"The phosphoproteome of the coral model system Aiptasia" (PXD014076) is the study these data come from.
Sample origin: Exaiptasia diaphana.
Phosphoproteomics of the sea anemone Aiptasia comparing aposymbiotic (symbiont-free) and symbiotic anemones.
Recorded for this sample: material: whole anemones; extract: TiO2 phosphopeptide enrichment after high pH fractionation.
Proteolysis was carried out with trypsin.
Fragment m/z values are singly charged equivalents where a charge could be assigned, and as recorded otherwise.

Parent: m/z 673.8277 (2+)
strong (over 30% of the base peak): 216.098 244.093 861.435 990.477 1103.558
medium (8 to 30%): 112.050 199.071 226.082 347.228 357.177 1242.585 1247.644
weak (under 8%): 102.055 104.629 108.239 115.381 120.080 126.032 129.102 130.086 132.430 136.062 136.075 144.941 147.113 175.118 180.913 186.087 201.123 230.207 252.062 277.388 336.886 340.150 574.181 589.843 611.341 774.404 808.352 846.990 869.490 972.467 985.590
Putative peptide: NELESYTYSLK
Estimated probability: 99%
Runners-up: none close
Mods: none
Formula: C60H91N13O22
Error: +0.5 ppm
Cleavages seen: 7 of 10
Neutral mass: 1345.641 Da
Fragment annotation: imm. E 102.055 | y1-H2O 129.102 | y1-NH3 130.086 | imm. Y 136.075 | y1 147.113 | SL internal 201.123 | a2 216.098 | b2-H2O 226.082 | b2 244.093 | b3-NH3 340.150 | y3 347.228 | b3 357.177 | y5 611.341 | y6 774.404 | y7 861.435 | y8-H2O 972.467 | y8 990.477 | y9 1103.558